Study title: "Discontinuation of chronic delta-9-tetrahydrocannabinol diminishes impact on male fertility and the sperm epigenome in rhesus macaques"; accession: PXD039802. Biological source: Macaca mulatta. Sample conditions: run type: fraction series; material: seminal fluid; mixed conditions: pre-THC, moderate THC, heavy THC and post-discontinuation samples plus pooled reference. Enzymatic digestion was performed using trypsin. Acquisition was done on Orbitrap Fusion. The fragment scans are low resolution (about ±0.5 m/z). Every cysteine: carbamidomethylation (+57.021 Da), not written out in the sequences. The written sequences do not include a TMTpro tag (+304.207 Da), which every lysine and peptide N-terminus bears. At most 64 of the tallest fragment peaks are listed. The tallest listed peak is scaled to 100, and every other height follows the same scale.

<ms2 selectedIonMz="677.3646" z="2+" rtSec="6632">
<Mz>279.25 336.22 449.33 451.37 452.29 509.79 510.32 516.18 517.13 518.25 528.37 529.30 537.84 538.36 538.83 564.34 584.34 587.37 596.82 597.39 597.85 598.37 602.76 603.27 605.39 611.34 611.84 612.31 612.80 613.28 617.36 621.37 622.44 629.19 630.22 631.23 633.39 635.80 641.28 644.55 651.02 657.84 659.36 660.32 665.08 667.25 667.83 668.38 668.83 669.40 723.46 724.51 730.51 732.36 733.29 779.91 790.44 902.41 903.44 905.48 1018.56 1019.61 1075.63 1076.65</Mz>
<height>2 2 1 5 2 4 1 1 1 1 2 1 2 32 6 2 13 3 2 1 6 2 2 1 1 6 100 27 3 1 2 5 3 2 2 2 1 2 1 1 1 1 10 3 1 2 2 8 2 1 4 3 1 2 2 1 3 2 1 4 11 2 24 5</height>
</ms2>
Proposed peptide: LQDEDLGFL
Probability correct: 0.90
Chemical formula: C55[13C]7H97N11[15N]2O20 | Theoretical neutral mass: 1352.7148 Da | Mass error: -0.1 ppm | Share of listed intensity explained: 17% | Bonds covered: 4 of 8 | Observed mass: 1352.715 Da | Order taken from the database: L1-E4, F8-L9
Peak assignments: b2-H2O (528.37), y5 (564.34), p-H2O^2+ (668.38), b5 (905.48), b6 (1018.56), b6 isotope (1019.61), b7 (1075.63), b7 isotope (1076.65)